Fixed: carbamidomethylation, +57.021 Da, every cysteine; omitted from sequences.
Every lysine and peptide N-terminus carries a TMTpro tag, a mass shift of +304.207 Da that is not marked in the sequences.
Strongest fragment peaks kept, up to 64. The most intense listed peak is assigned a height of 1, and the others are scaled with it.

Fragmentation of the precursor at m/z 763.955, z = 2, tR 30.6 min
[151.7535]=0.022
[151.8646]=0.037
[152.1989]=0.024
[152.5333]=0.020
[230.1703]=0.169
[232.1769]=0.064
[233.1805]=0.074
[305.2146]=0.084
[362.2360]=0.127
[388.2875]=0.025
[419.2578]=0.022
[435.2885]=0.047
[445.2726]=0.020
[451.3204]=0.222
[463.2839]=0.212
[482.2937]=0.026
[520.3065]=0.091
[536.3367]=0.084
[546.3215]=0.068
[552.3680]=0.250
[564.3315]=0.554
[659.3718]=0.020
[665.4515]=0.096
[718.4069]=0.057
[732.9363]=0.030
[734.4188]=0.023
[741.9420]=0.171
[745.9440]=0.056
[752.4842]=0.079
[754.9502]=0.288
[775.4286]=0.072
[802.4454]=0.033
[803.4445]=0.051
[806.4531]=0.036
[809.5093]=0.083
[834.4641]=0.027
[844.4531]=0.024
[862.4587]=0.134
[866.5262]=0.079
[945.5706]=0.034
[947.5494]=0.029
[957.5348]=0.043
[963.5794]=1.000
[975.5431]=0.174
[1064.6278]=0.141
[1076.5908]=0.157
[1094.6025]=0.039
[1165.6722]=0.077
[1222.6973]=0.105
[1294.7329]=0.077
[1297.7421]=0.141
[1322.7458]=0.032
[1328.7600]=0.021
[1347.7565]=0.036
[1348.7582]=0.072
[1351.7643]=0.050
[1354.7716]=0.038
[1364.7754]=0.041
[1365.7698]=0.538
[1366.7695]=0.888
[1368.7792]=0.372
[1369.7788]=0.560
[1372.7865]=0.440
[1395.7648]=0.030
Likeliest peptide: GTTPGGSITK (0.99)
Formula: C54[13C]14H117N13[15N]4O21; Explained intensity: 49%; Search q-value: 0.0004; Protein: Methylcrotonoyl-CoA carboxylase subunit alpha, mitochondrial (Mccc1, Q99MR8); Protein positions: 38-47; Measured neutral mass: 1525.895 Da; Residues the ladder does not order: none
Peak identities: {"y7": 963.5794, "b3": 564.3315, "prec-H2O^2": 754.9502, "y2": 552.3680, "y1": 451.3204, "b2": 463.2839, "b8": 975.5431, "b9": 1076.5908, "y8": 1064.6278, "b7": 862.4587, "b1": 362.2360, "y3": 665.4515, "whole tag": 305.2146, "a3": 536.3367, "y5": 809.5093, "y4": 752.4842, "y6": 866.5262, "y9": 1165.6722, "b6": 775.4286, "b3-H2O": 546.3215, "b5": 718.4069, "a2": 435.2885, "b8-H2O": 957.5348, "y7-H2O": 945.5706, "a8": 947.5494, "a7": 834.4641, "y7^2": 482.2937, "b7-H2O": 844.4531, "b2-H2O": 445.2726}

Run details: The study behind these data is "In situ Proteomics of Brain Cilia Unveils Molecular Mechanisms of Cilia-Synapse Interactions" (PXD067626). Taxon: Mus musculus. Sample conditions: extract: streptavidin-enriched biotinylated proteins; fraction: fraction 8. Protease used: trypsin. Note that fragmentation was by HCD.